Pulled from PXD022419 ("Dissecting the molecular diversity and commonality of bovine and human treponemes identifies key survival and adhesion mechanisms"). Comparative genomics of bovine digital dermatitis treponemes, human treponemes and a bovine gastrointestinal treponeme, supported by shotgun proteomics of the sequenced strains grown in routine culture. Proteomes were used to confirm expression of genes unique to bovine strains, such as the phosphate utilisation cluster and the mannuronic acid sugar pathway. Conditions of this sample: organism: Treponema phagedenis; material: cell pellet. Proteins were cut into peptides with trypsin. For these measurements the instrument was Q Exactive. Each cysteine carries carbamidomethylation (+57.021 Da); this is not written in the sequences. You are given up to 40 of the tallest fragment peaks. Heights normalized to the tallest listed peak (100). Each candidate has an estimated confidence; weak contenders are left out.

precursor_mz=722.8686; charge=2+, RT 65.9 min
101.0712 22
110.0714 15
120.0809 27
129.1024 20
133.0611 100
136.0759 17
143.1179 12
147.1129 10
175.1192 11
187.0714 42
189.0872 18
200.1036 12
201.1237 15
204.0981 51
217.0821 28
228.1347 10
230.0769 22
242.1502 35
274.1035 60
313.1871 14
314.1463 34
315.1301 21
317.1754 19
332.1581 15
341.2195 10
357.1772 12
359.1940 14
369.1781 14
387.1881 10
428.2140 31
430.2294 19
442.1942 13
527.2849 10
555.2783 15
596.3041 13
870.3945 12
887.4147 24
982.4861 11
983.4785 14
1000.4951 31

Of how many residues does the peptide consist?
Number of residues: 14.

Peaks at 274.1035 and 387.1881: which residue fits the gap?
Observed 113.0846, residue mass 113.0841, matched to leucine or isoleucine (L/I).

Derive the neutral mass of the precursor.
1443.723 Da, i.e. (m/z − 1.00728) × 2.

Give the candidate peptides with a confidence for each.
SEGLSVAENILQAN 99%

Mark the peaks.
- 101.0712: immonium Q
- 133.0611: y(1)
- 187.0714: y(2)-17
- 189.0872: a(2)
- 200.1036: int QA
- 201.1237: int LS
- 204.0981: y(2)
- 217.0821: b(2)
- 228.1347: int NI
- 242.1502: int LQ
- 274.1035: b(3)
- 313.1871: int LQA
- 314.1463: y(3)-18
- 315.1301: y(3)-17
- 332.1581: y(3)
- 341.2195: int NIL
- 357.1772: int ENI
- 359.1940: a(4)
- 369.1781: b(4)-18
- 387.1881: b(4)
- 428.2140: y(4)-17
- 555.2783: b(6)-18
- 887.4147: b(9)
- 982.4861: b(10)-18
- 983.4785: b(10)-17
- 1000.4951: b(10)

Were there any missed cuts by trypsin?
Zero missed sites.

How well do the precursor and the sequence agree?
Calculation gives m/z 722.8675, hence an error of +1.5 ppm.

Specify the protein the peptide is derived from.
D-ribose ABC transporter substrate-binding protein (FUT82_10675, A0AAE6M819, Treponema phagedenis), residues 194 to 207 (other genes whose proteins hold it: 1).